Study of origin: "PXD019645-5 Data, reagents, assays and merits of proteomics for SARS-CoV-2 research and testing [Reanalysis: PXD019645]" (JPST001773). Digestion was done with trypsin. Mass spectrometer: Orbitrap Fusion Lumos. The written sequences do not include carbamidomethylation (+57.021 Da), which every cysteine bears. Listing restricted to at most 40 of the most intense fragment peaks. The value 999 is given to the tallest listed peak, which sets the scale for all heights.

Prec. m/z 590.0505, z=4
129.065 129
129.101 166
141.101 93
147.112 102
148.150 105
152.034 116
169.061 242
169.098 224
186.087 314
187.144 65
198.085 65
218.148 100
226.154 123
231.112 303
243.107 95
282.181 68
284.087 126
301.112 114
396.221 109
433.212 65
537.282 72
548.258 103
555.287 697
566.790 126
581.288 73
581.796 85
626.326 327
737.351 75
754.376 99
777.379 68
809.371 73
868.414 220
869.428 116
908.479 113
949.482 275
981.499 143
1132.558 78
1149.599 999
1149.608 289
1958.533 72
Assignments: 147.112 is y1 +K | 555.287 is y5 | 626.326 is y6 +A | 754.376 is y7 +Q | 868.414 is y8 +N | 981.499 is y9 +L | 1149.599 is y11 +PA | 186.087 is b2 +GQ | 301.112 is b3 +D | 548.258 is b10^2+ | 129.101 is y1-H2O | 537.282 is y5-H2O | 737.351 is y7-NH3 | 1132.558 is y11-NH3 | 566.790 is y11-NH3^2+ | 169.061 is b2-NH3 | 284.087 is b3-NH3 | 141.101 is int. PA-CO | 169.098 is int. PA | 226.154 is int. PK | 243.107 is int. QN | 282.181 is int. LPA | 396.221 is int. PALN
Peptide call: GQDPKPEQNTLPALNQAPSSHK
Probability correct: 90%
Alternatives: none in contention
PTMs: none
Calculated mass: 2356.1771 Da
Bond coverage: 10 of 21
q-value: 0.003
Observed mass: 2356.173 Da